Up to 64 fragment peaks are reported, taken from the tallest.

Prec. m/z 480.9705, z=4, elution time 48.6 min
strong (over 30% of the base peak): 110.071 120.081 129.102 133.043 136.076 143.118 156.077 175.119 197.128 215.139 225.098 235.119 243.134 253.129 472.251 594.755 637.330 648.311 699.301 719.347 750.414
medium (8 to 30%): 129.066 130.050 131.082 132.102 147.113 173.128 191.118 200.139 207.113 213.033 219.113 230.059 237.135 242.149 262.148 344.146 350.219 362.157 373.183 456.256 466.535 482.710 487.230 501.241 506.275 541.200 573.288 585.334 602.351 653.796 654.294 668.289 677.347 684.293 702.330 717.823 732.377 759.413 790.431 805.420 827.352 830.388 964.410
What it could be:
- SHHGEEERPEFVAYPH [90%]
Chemical formula: C85H117N25O27
Error: -1.1 ppm
Intensity explained: 33%
Bond coverage: 7 of 15
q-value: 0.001
Source protein: Cytochrome c oxidase subunit 6A1, mitochondrial (COX6A1, P13182)
Protein positions: 61-76
Neutral mass: 1919.853 Da
Cleavage: one end was not made by the enzyme
Residues the ladder does not order: S1-H2, G4-E10, A13-Y14
Marked peaks: 156.08 -> y1+; 253.13 -> y2+; 487.23 -> y4+; 225.10 -> b2+; 362.16 -> b3+; 594.76 -> b10++; 668.29 -> b11++; 717.82 -> b12++; 235.12 -> y2-H2O+; 344.15 -> b3-H2O+; 110.07 -> immonium H; 120.08 -> immonium F; 136.08 -> immonium Y

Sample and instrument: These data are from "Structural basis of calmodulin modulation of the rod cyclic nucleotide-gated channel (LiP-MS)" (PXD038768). Sample origin: Bos taurus. The sample: material: rod outer segment membranes. Proteolysis was carried out with trypsin. Mass spectrometer: Orbitrap Exploris 480. Fragmentation method: HCD.